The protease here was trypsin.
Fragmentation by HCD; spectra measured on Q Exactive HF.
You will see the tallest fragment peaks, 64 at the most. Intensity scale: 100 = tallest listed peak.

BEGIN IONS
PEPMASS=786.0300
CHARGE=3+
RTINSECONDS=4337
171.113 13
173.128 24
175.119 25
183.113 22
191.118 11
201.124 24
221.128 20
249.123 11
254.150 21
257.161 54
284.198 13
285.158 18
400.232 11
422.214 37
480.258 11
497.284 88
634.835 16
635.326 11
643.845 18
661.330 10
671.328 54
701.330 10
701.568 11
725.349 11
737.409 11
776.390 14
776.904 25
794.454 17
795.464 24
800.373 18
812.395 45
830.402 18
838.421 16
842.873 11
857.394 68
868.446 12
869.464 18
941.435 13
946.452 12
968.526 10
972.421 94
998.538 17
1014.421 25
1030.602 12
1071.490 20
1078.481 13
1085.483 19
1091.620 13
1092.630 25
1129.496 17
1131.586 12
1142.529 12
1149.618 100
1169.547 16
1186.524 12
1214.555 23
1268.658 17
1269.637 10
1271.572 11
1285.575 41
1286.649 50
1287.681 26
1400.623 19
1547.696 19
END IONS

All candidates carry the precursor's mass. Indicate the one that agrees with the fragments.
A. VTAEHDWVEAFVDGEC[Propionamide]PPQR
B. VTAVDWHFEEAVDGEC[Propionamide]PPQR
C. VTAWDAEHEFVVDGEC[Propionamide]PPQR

Best fit: B
b and y ions that find a matching peak: 11 for A, 17 for B and 12 for C.

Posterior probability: 90%
What each peak is: {"internal AV": 171.113, "a2": 173.128, "y1": 175.119, "b2-H2O": 183.113, "b2": 201.124, "b3-H2O": 254.150, "y3": 400.232, "y4-NH3": 480.258, "y4": 497.284, "y5": 671.328, "y6": 800.373, "y14++": 842.873, "y7": 857.394, "y8": 972.421, "y9": 1071.490, "y18++": 1078.481, "y10": 1142.529, "b10": 1214.555, "y11": 1271.572, "b11": 1285.575, "y12": 1400.623, "y13": 1547.696}